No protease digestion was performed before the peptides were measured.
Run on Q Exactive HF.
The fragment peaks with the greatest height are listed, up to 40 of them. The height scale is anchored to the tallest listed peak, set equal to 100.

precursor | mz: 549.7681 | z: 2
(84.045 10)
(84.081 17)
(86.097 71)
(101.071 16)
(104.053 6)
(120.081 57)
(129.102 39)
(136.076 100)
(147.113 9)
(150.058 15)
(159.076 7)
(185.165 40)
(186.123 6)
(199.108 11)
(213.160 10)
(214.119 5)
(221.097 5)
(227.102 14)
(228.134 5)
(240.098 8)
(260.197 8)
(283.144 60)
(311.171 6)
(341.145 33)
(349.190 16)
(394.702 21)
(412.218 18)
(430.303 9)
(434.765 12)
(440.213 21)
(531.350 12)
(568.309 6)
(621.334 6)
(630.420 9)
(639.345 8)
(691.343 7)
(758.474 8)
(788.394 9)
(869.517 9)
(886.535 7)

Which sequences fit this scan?
YFPENVKAM
ID confidence: 0.99

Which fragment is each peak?
150.058,y(1)
221.097,y(2)
349.190,y(3)
691.343,y(6)
788.394,y(7)
394.702,y(7)++
283.144,a(2)
186.123,int(NV-CO)
199.108,int(PE-CO)
214.119,int(NV)
227.102,int(PE)
341.145,int(PEN)
440.213,int(PENV)
568.309,int(PENVK)
639.345,int(PENVKA)
84.045,immonium E-H2O
84.081,immonium K-NH3
104.053,immonium M
120.081,immonium F
136.076,immonium Y

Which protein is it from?
Protein flightless-1 homolog (FLII, Q13045), residues 24 to 32.

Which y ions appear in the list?
y1, y2, y3, y6 and y7.

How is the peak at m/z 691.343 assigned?
For m/z 691.343, the assignment is y(6): the last 6 residues (ENVKAM), charge 1+.